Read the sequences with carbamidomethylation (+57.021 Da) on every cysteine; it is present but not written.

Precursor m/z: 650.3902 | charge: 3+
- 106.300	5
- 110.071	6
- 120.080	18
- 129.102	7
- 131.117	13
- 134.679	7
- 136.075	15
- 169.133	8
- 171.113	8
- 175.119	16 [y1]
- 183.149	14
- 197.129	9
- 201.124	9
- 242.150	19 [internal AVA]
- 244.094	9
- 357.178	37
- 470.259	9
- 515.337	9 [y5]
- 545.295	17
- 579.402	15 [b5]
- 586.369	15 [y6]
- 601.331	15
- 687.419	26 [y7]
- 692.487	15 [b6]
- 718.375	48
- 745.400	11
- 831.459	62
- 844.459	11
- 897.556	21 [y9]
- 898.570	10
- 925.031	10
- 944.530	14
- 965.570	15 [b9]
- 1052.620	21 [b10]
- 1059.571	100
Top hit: IRPVILTGDSPLTAVAVAR
Probability correct: 90%
Competing matches: none
Error: +0.9 ppm; Share of listed intensity explained: 27%; Bonds covered: 8 of 18; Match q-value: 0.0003; Species: Toxoplasma gondii

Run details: The sample derives from Toxoplasma gondii ME49. Peptides were produced with trypsin as the protease. The data come from Orbitrap Eclipse.